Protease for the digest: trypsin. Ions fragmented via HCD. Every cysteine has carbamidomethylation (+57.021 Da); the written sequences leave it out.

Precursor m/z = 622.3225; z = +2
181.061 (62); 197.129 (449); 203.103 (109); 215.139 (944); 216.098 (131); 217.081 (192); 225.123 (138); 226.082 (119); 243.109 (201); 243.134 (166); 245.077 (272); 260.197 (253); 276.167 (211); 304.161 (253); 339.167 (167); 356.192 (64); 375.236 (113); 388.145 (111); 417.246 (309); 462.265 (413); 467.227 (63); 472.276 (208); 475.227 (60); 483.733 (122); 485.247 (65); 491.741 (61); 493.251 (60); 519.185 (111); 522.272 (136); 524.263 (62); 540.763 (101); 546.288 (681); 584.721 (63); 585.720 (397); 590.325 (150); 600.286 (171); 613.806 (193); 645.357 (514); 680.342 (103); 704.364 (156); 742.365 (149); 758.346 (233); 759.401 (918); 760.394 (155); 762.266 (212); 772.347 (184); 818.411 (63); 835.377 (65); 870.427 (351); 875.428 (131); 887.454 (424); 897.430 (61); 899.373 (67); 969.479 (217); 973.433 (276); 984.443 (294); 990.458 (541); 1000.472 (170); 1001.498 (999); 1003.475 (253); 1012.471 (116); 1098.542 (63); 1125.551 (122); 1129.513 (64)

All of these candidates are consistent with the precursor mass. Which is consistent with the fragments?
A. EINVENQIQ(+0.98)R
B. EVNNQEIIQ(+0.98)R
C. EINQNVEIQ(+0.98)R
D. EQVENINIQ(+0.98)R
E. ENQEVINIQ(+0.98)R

EINQNVEIQ(+0.98)R, labeled C. Tally of matched b and y ions: 5 for A, 2 for B, 8 for C, 3 for D and 2 for E.

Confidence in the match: high, 99%
Explained peaks:
ion	m/z
y8	1001.498
a2	215.139
y6	759.401
y4	546.288
y5	645.357
y7	887.454
y7-NH3	870.427
y3	417.246
y2	304.161
internal-NQ	243.109
precursor-NH3^2+	613.806
b3-H2O	339.167
b2	243.134
y6-NH3	742.365
b2-H2O	225.123
b6-H2O	680.342
internal-INQ	356.192
b4-H2O	467.227